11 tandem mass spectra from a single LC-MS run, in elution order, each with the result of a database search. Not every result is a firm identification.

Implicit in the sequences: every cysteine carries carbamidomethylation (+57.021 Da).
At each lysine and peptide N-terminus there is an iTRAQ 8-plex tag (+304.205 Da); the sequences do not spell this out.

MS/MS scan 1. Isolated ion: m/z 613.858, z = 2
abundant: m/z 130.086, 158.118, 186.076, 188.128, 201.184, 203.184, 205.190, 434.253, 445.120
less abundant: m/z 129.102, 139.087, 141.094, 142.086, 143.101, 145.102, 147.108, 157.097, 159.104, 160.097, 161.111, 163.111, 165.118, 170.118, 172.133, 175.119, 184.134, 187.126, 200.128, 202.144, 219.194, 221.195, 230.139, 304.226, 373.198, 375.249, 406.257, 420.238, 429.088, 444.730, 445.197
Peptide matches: no reliable match

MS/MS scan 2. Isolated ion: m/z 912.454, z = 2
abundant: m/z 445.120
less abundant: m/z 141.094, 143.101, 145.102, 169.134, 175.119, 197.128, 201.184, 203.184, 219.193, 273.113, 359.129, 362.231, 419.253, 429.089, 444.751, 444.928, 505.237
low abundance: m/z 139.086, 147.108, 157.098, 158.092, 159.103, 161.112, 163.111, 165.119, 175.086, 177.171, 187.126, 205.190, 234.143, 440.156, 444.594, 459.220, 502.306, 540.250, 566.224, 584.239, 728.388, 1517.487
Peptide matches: unidentified

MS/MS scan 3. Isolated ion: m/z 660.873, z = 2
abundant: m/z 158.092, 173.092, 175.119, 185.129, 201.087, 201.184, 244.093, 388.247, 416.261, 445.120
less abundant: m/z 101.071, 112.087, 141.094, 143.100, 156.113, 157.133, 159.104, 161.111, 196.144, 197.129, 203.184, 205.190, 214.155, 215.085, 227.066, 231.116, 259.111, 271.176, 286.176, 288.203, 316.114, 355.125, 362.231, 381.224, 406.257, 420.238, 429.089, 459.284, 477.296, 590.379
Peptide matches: {"TALAEDQLR": "very high"}
Identified fragments: immonium Q (101.07), immonium R-NH3 (112.09), y1-NH3+ (158.09), y1+ (175.12), y2-NH3+ (271.18), y2+ (288.20), internal AED (316.11), b1+ (406.26), y3+ (416.26), b2-H2O+ (459.28), b2+ (477.30), b3+ (590.38)

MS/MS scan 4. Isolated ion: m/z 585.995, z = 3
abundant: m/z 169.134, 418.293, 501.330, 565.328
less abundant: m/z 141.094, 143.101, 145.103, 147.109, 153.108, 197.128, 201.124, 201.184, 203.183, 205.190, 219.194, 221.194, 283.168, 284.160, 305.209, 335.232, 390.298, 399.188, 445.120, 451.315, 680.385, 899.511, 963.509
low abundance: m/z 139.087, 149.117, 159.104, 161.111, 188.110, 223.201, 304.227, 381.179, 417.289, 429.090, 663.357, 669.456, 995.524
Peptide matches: {"LM(ox)PVSDINDK": "very high"}
Identified fragments: internal PV-CO (169.13), internal PV (197.13), internal PVS (284.16), tag ion (305.21), a1+ (390.30), internal PVSD (399.19), b1+ (418.29), y1+ (451.32), b2-CH4SO+ (501.33), b2+ (565.33), y3-NH3+ (663.36), y3+ (680.39), b6-CH4SO+ (899.51), b6+ (963.51), y6+ (995.52)

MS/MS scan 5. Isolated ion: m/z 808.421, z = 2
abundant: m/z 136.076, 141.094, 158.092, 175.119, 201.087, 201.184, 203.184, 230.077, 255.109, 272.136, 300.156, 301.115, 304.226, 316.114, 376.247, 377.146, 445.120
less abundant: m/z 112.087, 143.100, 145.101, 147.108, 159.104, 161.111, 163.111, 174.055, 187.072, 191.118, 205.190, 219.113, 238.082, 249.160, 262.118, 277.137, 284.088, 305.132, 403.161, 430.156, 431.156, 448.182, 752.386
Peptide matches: {"AFNDAEVLYNR": "high"}
Identified fragments: immonium R-NH3 (112.09), immonium Y (136.08), y1-NH3+ (158.09), y1+ (175.12), y2-NH3+ (272.14), internal AEV (300.16), internal NDA (301.12), internal DAE (316.11), b1+ (376.25), internal FND (377.15), internal NDAE (430.16), internal FNDA (448.18), b4+ (752.39)

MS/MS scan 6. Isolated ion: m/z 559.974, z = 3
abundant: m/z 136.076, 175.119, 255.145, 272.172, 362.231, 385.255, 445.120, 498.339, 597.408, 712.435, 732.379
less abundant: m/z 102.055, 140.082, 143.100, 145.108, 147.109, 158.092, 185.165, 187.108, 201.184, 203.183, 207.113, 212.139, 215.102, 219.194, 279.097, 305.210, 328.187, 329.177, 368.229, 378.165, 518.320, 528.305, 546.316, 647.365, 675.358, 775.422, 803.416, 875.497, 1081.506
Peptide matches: {"GPSEGAYDVILPR": "very high"}
Identified fragments: immonium E (102.06), immonium Y (136.08), y1-NH3+ (158.09), y1+ (175.12), internal DV-CO (187.11), internal DV (215.10), y2-NH3+ (255.15), y2+ (272.17), internal YD (279.10), tag ion (305.21), internal DVI (328.19), b1+ (362.23), y3-NH3+ (368.23), internal YDV (378.17), y3+ (385.26), y4+ (498.34), a3+ (518.32), b3-H2O+ (528.31), b3+ (546.32), y5+ (597.41), a4+ (647.37), b4+ (675.36), y6+ (712.44), b5+ (732.38), a6+ (775.42), b6+ (803.42), y7+ (875.50), b8+ (1081.51)

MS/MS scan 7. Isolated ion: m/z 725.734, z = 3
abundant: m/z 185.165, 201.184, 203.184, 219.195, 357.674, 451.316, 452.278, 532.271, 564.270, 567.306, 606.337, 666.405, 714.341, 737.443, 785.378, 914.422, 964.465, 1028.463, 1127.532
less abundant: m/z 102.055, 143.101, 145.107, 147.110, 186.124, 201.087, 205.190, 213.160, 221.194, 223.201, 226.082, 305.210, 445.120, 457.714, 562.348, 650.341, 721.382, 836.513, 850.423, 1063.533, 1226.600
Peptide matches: {"FDM(ox)AENVVIVASQK": "very high"}
Identified fragments: immonium E (102.06), internal VI-CO (185.17), internal AE (201.09), internal VI (213.16), tag ion (305.21), y1+ (451.32), b1+ (452.28), y2-NH3+ (562.35), b2+ (567.31), b3-CH4SO+ (650.34), y3+ (666.41), b3+ (714.34), b4-CH4SO+ (721.38), y4+ (737.44), b4+ (785.38), y5+ (836.51), b5-CH4SO+ (850.42), b5+ (914.42), b6-CH4SO+ (964.47), b6+ (1028.46), b7-CH4SO+ (1063.53), b7+ (1127.53), b8+ (1226.60)

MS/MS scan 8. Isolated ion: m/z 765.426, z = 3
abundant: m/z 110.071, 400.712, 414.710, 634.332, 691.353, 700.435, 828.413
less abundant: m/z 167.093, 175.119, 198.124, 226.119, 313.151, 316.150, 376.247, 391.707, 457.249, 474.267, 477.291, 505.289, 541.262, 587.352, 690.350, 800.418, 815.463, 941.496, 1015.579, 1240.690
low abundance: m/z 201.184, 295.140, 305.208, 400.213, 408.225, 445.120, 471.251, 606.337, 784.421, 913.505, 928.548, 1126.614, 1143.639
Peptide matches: {"AEEGHLIPQSLDLIGLER": "very high"}
Identified fragments: immonium H (110.07), y1+ (175.12), internal PQ-CO (198.12), internal PQ (226.12), internal PQS-H2O (295.14), tag ion (305.21), internal PQS (313.15), internal SLD (316.15), b1+ (376.25), y3-NH3+ (400.21), b5++ (414.71), b6++ (471.25), y4+ (474.27), a2+ (477.29), b2+ (505.29), internal PQSLD (541.26), y5+ (587.35), a3+ (606.34), b3+ (634.33), b4+ (691.35), y6+ (700.44), a5+ (800.42), y7+ (815.46), b5+ (828.41), a6+ (913.51), y8+ (928.55), b6+ (941.50), y9+ (1015.58), y10-NH3+ (1126.61), y10+ (1143.64), y11+ (1240.69)

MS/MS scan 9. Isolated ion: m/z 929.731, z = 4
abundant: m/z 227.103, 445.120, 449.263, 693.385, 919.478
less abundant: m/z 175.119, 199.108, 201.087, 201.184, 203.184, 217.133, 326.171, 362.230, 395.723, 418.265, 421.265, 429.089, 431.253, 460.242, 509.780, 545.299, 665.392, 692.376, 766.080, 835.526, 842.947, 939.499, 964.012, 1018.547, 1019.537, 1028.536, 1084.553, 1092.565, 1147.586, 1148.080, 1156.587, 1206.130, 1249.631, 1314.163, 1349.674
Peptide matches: {"GSPFPEVAESVQQELESYRAQEDEVKR": "very high"}
Identified fragments: y1+ (175.12), internal PE-CO (199.11), internal AE (201.09), internal PE (227.10), internal PEV (326.17), b1+ (362.23), y4++ (418.27), a2+ (421.27), b2-H2O+ (431.25), b2+ (449.26), a4+ (665.39), b4+ (693.39), y4+ (835.53), y11++ (842.95), b6+ (919.48), y13++ (964.01), b7+ (1018.55), y14-H2O++ (1019.54), y14++ (1028.54), y15++ (1092.57), y16-H2O++ (1147.59), y16-NH3++ (1148.08), y16++ (1156.59), y17++ (1206.13), y18++ (1249.63), y19++ (1314.16), y20++ (1349.67)

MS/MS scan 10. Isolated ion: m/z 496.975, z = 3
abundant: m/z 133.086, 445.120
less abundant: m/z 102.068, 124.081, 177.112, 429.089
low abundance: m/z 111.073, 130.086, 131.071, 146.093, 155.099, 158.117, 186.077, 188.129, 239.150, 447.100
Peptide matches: unidentified

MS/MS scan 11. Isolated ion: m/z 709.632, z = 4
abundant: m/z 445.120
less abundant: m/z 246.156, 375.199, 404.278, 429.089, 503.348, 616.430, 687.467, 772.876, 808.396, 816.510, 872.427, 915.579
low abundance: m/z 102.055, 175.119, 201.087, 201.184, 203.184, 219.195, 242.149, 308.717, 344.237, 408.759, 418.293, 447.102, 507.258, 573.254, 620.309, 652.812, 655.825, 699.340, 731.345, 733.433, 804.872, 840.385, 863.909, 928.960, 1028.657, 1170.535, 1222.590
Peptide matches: {"VVLAEVIQAFSAPENAVRM(ox)DEAR": "very high"}
Identified fragments: immonium E (102.06), y1+ (175.12), y2+ (246.16), y3+ (375.20), b1+ (404.28), b2+ (503.35), y5-CH4SO+ (573.25), b3+ (616.43), b4+ (687.47), y13-CH4SO++ (699.34), y13++ (731.35), y14-CH4SO++ (772.88), y14++ (804.87), y15-CH4SO++ (808.40), b5+ (816.51), y15++ (840.39), b6+ (915.58), b7+ (1028.66)

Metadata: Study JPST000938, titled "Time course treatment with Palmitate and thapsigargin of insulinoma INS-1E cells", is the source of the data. The sample was sourced from Rattus rattus. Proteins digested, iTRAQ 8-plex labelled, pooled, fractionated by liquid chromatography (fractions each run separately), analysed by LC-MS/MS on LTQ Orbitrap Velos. Conditions of this sample: material: INS-1E insulinoma cells; strain: INS-1E. Digestion protease: trypsin. Run on LTQ Orbitrap Velos, fragmented with HCD.